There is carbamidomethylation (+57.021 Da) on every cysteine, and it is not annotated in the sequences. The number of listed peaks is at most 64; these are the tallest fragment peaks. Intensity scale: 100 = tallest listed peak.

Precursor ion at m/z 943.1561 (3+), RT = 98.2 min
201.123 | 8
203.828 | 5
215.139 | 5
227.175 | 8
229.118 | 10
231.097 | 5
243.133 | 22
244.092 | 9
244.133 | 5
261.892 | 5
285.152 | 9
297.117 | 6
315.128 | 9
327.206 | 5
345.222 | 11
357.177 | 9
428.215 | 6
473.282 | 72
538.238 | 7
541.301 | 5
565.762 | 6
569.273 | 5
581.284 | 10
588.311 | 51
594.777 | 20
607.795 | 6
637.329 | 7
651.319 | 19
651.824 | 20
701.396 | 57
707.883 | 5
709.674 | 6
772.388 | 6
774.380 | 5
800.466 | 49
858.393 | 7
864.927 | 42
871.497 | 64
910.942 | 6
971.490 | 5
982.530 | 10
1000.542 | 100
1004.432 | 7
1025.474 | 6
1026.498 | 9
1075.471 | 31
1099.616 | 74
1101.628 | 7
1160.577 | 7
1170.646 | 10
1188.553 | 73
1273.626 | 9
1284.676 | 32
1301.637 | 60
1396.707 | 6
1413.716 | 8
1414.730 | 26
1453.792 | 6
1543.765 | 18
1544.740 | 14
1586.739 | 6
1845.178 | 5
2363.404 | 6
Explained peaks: 345.222 -> y3 | 473.282 -> y4 | 588.311 -> y5 | 701.396 -> y6 | 800.466 -> y7 | 871.497 -> y8 | 1000.542 -> y9 | 1099.616 -> y10 | 1170.646 -> y11 | 1284.676 -> y12 | 1413.716 -> y13 | 1004.432 -> b8 | 1075.471 -> b9 | 538.238 -> b9++ | 1188.553 -> b10 | 594.777 -> b10++ | 1301.637 -> b11 | 651.319 -> b11++ | 1414.730 -> b12 | 1543.765 -> b13 | 772.388 -> b13++ | 864.927 -> b15++ | 982.530 -> y9-H2O | 541.301 -> y10-H2O++ | 1396.707 -> b12-H2O | 201.123 -> internal-DL-CO | 215.139 -> internal-LE-CO | 227.175 -> internal-LL | 229.118 -> internal-DL | 243.133 -> internal-LE | 244.092 -> internal-EN | 297.117 -> internal-ENA-H2O | 315.128 -> internal-ENA | 357.177 -> internal-LEN | 428.215 -> internal-LENA | 651.824 -> b11++ isotope
Peptide matches:
1. YDLDRPDEALLLENAVEAVLDQGLR (prob. 99%)
Elemental formula: C123H199N33O43
Monoisotopic mass: 2826.4400 Da
Error: +2.3 ppm
Matched intensity: 85%
Bonds covered: 15 of 24
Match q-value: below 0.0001
Species: Phaeodactylum tricornutum
Observed mass: 2826.446 Da

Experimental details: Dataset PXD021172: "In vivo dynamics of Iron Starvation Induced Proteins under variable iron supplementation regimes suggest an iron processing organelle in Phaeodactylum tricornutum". The sample is from Phaeodactylum tricornutum. The sample: material: cells. Digest: trypsin. Measured on Q Exactive Plus.